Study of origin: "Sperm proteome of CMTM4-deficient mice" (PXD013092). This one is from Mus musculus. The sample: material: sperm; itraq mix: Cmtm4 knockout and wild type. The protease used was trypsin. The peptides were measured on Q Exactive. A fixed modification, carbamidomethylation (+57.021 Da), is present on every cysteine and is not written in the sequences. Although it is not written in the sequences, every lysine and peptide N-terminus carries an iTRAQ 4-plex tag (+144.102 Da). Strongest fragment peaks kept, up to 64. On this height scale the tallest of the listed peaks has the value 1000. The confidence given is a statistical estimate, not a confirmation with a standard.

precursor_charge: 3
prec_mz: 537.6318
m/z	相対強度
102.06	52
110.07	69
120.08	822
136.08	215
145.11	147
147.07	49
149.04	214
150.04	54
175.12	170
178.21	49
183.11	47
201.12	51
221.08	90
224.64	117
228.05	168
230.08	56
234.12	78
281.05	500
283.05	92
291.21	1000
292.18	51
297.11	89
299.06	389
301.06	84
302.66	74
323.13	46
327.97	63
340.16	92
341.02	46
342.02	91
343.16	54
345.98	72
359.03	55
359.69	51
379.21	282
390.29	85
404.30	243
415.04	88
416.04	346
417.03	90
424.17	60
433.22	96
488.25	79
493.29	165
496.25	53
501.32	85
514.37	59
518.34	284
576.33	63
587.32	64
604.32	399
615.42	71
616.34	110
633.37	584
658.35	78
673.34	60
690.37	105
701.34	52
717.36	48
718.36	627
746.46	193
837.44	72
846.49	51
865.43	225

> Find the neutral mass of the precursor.
The m/z less the proton mass (1.00728), all multiplied by 3, is 1609.874 Da.

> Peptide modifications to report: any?
The answer is no.

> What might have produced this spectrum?
FSPQNFIDNIK
P(correct): 0.99

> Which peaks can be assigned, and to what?
imm. F at 120.08, tag ion at 145.11, int(DN) at 230.08, y1 at 291.21, b1 at 292.18, int(PQN) at 340.16, int(IDN) at 343.16, b2 at 379.21, y2 at 404.30, y3-NH3 at 501.32, y3 at 518.34, a4 at 576.33, b4 at 604.32, y4-NH3 at 616.34, y4 at 633.37, a5 at 690.37, b5-NH3 at 701.34, b5 at 718.36, y5 at 746.46, a6 at 837.44, b6 at 865.43

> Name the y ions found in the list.
y1, y2, y3, y4 and y5.

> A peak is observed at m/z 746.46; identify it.
m/z 746.46 is identified as y5, representing the last 5 residues (IDNIK), charge 1+.

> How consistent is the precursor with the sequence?
Calculated m/z 537.6309 implies an error of +1.7 ppm.

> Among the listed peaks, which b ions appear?
b1, b2, b4, b5 and b6.